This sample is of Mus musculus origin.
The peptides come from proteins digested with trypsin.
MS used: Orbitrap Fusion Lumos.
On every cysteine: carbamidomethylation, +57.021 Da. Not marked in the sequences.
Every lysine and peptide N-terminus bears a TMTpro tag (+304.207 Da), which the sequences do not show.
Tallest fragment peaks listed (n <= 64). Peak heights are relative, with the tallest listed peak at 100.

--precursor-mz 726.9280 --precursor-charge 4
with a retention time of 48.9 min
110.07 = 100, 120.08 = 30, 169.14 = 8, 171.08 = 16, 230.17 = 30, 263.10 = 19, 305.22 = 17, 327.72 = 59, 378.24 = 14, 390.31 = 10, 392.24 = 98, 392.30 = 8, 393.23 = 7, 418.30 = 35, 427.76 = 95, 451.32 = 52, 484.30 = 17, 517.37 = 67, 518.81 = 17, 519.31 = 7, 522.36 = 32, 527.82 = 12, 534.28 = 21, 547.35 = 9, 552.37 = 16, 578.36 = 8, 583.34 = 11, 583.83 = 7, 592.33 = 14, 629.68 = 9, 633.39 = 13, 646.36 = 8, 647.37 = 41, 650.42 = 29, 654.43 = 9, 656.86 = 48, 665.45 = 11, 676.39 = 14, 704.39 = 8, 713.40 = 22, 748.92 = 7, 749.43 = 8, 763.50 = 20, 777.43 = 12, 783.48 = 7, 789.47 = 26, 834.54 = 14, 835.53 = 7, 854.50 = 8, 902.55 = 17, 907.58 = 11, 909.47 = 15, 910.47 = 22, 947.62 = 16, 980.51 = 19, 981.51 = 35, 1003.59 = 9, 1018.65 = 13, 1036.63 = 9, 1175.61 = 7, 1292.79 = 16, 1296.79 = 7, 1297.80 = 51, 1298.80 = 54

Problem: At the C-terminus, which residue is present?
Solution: Residue: lysine (K).

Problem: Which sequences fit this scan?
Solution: LVHEALSEELAGPVHALAIQAK
Match confidence: confident, 99%
Also possible: -

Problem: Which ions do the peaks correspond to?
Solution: 110.07: Imm-H; 305.22: intact tag; 327.72: b3++; 390.31: a1; 392.24: b4++; 418.30: b1; 427.76: b5++; 451.32: y1; 484.30: b6++; 517.37: b2; 518.81: b7-H2O++; 522.36: y2; 527.82: b7++; 578.36: y8++; 592.33: b8++; 629.68: b15+++; 633.39: y3-NH3; 650.42: y3; 654.43: b3; 656.86: b9++; 704.39: b10-H2O++; 713.40: b10++; 748.92: b11++; 749.43: b11++ iso1; 763.50: y4; 777.43: b12++; 783.48: b4; 834.54: y5; 854.50: b5; 947.62: y6; 1018.65: y7

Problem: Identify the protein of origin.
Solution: BolA-like protein 1 (Bola1, Q9D8S9), residues 88 to 109.

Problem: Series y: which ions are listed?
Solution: y1, y2, y3, y4, y5, y6, y7 and y8.

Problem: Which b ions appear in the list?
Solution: b1, b2, b3, b4, b5, b6, b7, b8, b9, b10, b11, b12 and b15.